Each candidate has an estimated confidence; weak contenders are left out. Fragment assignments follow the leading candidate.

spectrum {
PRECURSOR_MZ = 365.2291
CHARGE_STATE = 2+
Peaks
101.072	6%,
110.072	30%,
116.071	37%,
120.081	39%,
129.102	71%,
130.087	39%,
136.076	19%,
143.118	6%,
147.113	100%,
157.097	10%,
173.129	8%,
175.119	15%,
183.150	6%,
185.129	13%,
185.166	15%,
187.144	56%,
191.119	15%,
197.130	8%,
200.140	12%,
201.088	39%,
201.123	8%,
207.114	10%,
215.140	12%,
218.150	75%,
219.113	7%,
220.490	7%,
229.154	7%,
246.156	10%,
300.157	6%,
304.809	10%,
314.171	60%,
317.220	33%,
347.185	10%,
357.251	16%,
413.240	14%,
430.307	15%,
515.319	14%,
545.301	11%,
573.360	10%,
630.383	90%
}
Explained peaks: [(147.113, "y1"), (630.383, "y6"), (218.150, "y2"), (129.102, "a2"), (314.171, "int GE(+14.02)L"), (130.087, "y1-NH3"), (201.088, "int GE(+14.02)"), (317.220, "y3"), (430.307, "y4"), (413.240, "b4"), (200.140, "y2-H2O"), (157.097, "b2"), (573.360, "y5"), (201.123, "y2-NH3"), (300.157, "b3")]
Suggested sequence: VGE(+14.02)LVAK
Conf.: 90%
Formula: C33H60N8O10 | Monoisotopic mass: 728.4432 Da | Cleavages seen: 6 of 6 | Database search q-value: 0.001 | Measured neutral mass: 728.444 Da

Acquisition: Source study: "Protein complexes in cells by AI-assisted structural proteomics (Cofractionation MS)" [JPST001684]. Source species: Bacillus subtilis subsp. subtilis str. 168. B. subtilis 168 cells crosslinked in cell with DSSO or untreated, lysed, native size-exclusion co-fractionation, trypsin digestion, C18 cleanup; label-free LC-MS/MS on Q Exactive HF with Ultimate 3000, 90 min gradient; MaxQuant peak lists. Conditions of this sample: strain: 168. Protein digestion was performed with trypsin.